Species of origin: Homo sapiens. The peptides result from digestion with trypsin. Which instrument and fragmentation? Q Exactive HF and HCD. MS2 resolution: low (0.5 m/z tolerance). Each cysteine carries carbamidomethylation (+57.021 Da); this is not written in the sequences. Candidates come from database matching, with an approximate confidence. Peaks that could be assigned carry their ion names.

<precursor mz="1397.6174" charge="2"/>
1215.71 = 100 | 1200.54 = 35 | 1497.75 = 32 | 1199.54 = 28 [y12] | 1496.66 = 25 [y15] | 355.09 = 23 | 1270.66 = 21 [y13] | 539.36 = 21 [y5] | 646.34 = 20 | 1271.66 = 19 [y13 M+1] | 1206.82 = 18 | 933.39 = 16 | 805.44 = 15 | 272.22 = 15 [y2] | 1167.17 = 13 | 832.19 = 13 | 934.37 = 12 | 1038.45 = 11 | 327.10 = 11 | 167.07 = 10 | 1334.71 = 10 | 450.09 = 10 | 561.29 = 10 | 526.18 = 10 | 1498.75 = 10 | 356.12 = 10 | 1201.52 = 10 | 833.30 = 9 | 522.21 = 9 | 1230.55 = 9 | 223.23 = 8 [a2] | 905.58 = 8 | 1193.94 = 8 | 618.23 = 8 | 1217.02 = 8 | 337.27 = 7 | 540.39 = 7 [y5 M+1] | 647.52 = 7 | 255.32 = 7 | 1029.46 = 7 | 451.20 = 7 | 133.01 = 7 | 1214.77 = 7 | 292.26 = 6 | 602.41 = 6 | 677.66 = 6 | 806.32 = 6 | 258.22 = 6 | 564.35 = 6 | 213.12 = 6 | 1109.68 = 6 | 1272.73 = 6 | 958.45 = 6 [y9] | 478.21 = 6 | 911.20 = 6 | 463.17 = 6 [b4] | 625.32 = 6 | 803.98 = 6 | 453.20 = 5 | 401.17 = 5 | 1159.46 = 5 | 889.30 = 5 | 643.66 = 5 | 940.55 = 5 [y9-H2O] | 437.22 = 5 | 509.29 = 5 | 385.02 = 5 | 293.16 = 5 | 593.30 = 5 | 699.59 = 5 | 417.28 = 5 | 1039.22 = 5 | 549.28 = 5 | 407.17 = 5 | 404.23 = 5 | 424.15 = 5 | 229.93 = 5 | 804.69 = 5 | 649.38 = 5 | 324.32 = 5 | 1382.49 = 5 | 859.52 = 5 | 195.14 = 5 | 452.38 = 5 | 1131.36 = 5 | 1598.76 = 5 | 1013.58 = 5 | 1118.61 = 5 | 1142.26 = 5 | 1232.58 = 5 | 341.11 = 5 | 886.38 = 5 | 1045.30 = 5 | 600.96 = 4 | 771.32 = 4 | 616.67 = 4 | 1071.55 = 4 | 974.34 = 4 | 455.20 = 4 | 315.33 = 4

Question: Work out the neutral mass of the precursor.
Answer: The value is 2793.220 Da, the product of (m/z − 1.00728) and 2.

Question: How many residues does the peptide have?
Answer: 26 residues long.

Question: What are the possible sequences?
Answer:
1. SYDPPCPGHWTPEAPGSGTTCPGLPR - 99%

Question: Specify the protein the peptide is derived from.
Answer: Nucleolar protein 3 (NOL3, O60936), residues 104 to 129.

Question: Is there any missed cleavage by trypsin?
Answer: The peptide contains none.